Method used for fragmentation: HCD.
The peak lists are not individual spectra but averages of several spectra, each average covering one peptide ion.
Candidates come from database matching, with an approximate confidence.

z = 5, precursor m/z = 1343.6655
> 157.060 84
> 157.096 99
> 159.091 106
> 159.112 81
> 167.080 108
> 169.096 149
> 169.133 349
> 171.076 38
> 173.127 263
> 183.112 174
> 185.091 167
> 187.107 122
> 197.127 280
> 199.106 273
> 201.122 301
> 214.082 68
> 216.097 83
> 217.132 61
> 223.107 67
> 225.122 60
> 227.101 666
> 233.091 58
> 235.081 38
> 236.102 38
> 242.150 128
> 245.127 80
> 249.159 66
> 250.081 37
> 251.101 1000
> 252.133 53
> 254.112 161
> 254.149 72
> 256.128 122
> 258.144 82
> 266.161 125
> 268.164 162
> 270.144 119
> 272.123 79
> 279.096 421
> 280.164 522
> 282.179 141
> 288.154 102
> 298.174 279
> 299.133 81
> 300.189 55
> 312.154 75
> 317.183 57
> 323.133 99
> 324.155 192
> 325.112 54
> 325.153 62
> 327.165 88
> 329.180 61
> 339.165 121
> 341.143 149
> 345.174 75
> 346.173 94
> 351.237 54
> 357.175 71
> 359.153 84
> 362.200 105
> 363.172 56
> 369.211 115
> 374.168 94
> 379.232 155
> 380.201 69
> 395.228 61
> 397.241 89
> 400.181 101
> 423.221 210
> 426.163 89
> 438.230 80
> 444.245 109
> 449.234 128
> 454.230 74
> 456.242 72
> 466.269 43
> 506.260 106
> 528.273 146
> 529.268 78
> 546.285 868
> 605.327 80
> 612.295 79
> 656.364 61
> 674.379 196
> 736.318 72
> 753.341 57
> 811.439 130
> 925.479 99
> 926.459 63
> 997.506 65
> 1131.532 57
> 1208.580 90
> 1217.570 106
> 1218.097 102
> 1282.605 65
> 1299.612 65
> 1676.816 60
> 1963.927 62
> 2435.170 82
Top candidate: DYFPEPVTVSWNSGALTSGVHTFPAVLQSSGLYSLSSVVTVPSSSLGTQTYIC(+57.02)NVN(+0.98)HKPSNTK 30%; else DYFPEPVTVSWNSGALTSGVHTFPAVLQSSGLYSLSSVVTVPSSSLGTQTYIC(+57.02)N(+0.98)VNHKPSNTK 25%
Fragment ions (first sequence): 159.091: Imm-W, 216.097: internal SGA, 225.122: y4^2, 242.150: internal GAL, 251.101: a2, 254.112: internal PSS-H2O, 258.144: internal SGL, 268.164: internal PAV, 270.144: internal TVS-H2O, 272.123: internal PSS, 279.096: b2, 280.164: internal PVT-H2O, 282.179: internal VTV-H2O, 288.154: internal TVS, 298.174: internal PVT, 299.133: internal PSN, 300.189: internal VTV, 324.155: internal PEP, 325.153: internal PEP 13C, 329.180: y6-NH3^2, 345.174: y3-NH3, 346.173: internal TFP, 359.153: internal PSSS, 362.200: y3, 374.168: internal FPE, 397.241: internal PVTV, 400.181: internal PSNT, 423.221: internal PEPV, 426.163: b3, 449.234: y4, 506.260: internal QTYI, 528.273: y5-H2O, 529.268: y5-NH3, 546.285: y5, 656.364: y6-H2O, 674.379: y6, 811.439: y7, 926.459: y8, 1208.580: y22-H2O^2, 1217.570: y22^2, 1299.612: y11, 1676.816: y14